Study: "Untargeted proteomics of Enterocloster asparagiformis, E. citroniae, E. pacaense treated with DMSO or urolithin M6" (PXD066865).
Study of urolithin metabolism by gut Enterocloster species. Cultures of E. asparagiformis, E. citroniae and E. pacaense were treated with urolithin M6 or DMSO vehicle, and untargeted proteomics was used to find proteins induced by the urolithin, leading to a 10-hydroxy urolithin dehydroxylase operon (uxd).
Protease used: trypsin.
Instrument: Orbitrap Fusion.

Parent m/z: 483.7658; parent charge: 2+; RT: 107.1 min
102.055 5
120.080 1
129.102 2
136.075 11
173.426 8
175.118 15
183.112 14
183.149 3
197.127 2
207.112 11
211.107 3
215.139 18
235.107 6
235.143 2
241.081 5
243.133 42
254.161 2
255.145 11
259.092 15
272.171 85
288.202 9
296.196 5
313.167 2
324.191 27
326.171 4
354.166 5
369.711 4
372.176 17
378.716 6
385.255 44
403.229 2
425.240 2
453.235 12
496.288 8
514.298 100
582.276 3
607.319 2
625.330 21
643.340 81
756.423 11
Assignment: (-17.03)-QVLEEIPR (confidence 0.99)
Molecular formula: C43H71N11O14
Calculated mass: 965.5182 Da
Precursor mass error: -1.2 ppm
Bond coverage: 6 of 7
Assignments:
m/z 102.055: imm(E)
m/z 175.118: y(1)+
m/z 183.112: a(2)+
m/z 211.107: b(2)+
m/z 215.139: internal LE-CO
m/z 241.081: internal EE-H2O
m/z 243.133: internal LE
m/z 254.161: y(2)-H2O+
m/z 255.145: y(2)-NH3+
m/z 259.092: internal EE
m/z 272.171: y(2)+
m/z 296.196: a(3)+
m/z 313.167: y(5)-H2O++
m/z 324.191: b(3)+
m/z 354.166: internal LEE-H2O
m/z 369.711: y(6)-H2O++
m/z 372.176: internal LEE
m/z 378.716: y(6)++
m/z 385.255: y(3)+
m/z 425.240: a(4)+
m/z 453.235: b(4)+
m/z 496.288: y(4)-H2O+
m/z 514.298: y(4)+
m/z 582.276: b(5)+
m/z 625.330: y(5)-H2O+
m/z 643.340: y(5)+
m/z 756.423: y(6)+